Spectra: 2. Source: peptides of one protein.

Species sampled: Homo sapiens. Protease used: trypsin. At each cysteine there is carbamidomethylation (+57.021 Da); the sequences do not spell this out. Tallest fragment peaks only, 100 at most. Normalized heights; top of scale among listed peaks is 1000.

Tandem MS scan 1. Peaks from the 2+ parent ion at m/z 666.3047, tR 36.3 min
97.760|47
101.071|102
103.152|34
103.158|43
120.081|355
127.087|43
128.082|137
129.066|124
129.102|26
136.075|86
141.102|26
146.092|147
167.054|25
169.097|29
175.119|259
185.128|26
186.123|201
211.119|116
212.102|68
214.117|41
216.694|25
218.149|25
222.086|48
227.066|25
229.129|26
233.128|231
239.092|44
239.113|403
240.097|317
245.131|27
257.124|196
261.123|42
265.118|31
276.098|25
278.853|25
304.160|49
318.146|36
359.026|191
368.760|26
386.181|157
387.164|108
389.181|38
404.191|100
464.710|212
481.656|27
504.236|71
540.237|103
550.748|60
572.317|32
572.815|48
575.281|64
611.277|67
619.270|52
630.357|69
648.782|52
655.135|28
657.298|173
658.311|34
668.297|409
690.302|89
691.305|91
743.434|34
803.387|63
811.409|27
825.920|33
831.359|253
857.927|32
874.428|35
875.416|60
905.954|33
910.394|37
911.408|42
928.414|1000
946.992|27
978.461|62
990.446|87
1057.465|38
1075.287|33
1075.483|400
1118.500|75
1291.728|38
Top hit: QQFPYGASYDR
Probability: 99%
Alternatives: n/a
Fragment matches: 101.071 is a1 | 120.081 is immonium F | 129.066 is internal-GA | 136.075 is immonium Y | 175.119 is y1 | 229.129 is a2 | 233.128 is internal-PY-CO | 239.113 is b2-H2O | 240.097 is b2-NH3 | 257.124 is b2 | 261.123 is internal-PY | 318.146 is internal-PYG | 386.181 is b3-H2O | 387.164 is b3-NH3 | 389.181 is internal-PYGA | 404.191 is b3 | 464.710 is y8 2+ | 540.237 is y4 | 611.277 is y5 | 657.298 is precursor-H2O 2+ | 668.297 is y6 | 831.359 is y7 | 928.414 is y8 | 1057.465 is y9-H2O | 1075.483 is y9

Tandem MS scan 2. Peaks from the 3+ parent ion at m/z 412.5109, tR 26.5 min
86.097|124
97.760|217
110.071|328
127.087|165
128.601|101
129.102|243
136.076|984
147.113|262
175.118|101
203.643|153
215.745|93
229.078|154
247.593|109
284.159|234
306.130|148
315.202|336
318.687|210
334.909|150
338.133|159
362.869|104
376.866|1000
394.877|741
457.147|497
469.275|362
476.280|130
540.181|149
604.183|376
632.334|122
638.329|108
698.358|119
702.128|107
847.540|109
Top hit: HM[+15.9949]DGM[+15.9949]YGPPAK
Probability: 99%
Alternatives: n/a
Fragment matches: 110.071 is immonium H | 129.102 is y1-H2O | 136.076 is immonium Y | 147.113 is y1 | 229.078 is b4 2+ | 315.202 is y3 | 457.147 is b4 | 469.275 is y5 | 540.181 is b5-CH4SO | 604.183 is b5 | 632.334 is y6

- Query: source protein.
  AT-rich interactive domain-containing protein 1B (ARID1B, Q8NFD5).